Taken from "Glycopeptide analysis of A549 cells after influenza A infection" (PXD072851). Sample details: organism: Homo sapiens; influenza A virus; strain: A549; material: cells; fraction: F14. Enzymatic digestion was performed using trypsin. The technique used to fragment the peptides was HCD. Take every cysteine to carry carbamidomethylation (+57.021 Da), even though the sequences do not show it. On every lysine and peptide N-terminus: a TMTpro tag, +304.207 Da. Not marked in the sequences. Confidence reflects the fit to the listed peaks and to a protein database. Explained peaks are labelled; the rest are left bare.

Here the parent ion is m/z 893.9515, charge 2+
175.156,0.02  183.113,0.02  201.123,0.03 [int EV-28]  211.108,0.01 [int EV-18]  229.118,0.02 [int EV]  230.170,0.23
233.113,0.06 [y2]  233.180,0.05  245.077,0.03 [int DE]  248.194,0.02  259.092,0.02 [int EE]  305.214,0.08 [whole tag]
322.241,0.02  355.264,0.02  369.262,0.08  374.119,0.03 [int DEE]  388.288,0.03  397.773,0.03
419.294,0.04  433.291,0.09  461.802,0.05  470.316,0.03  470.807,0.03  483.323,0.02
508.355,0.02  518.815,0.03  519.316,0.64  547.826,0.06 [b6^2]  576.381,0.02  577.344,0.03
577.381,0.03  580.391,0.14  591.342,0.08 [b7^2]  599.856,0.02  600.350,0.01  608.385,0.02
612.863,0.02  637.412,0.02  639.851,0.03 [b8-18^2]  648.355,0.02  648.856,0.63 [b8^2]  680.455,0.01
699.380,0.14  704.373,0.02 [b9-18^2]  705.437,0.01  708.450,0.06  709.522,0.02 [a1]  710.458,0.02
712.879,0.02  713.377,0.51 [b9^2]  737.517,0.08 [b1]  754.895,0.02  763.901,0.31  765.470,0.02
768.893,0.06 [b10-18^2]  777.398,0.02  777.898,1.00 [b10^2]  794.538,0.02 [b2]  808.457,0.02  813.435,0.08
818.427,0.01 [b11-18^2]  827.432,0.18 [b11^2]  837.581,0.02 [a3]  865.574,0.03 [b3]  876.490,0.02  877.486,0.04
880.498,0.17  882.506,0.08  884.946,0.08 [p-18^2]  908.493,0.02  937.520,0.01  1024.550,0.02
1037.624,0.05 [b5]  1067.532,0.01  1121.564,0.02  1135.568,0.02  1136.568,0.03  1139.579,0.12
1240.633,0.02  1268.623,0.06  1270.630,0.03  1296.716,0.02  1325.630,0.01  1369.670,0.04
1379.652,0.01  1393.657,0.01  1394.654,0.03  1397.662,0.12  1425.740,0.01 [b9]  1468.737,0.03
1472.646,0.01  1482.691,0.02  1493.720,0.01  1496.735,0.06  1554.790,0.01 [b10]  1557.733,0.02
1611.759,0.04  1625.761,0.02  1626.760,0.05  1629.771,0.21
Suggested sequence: KGAGDGSDEEVD
Certainty: high, 99%
Modified residues: only the fixed ones | Mass error: +0.4 ppm | Intensity explained: 45% | Cleavages seen: 10 of 11 | Source protein: Myosin-9 (MYH9, P35579) | Location: 1937-1948 | Precursor neutral mass: 1785.888 Da | Termini: one end was not made by the enzyme